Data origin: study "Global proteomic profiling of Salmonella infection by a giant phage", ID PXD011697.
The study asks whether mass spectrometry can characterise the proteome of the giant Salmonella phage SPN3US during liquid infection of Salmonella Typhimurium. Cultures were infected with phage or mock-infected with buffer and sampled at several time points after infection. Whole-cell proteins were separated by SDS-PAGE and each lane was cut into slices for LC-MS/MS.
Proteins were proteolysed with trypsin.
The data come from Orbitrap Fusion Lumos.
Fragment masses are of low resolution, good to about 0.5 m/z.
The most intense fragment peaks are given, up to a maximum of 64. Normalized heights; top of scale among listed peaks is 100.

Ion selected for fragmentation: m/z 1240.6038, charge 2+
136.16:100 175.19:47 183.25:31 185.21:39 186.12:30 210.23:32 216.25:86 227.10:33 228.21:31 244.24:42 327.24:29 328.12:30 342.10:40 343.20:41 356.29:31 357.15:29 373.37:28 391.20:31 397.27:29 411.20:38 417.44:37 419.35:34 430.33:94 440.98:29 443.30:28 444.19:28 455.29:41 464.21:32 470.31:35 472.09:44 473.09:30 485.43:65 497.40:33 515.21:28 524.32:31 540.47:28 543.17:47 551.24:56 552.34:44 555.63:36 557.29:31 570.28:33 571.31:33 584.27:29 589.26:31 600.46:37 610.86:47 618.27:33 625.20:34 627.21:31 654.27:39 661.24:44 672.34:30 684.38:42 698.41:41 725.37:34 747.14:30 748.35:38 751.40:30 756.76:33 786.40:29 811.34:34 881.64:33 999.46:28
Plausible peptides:
- SQVDINEIQTAVENQLM[Oxidation]SGPYK - 90%
Modifications: oxidation on M17
Elemental formula: C105H170N28O39S
Calculated monoisotopic mass: 2479.1901 Da
Error: +1.2 ppm
Matched intensity: 24%
Backbone bonds with an ion: 8 of 21
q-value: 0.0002
Precursor neutral mass: 2479.193 Da
Order not fixed by the main ion series: S1-Q2, V3-D4, N6-E7, I8-Q15, G19-K22
Matched peaks: imm(Y) at 136.16 | b4 at 430.33 | b2 at 216.25 | y5 at 551.24 | b5 at 543.17 | y6 at 698.41 | y7 at 811.34 | y4 at 464.21 | b7 at 786.40 | a5 at 515.21 | a9 at 999.46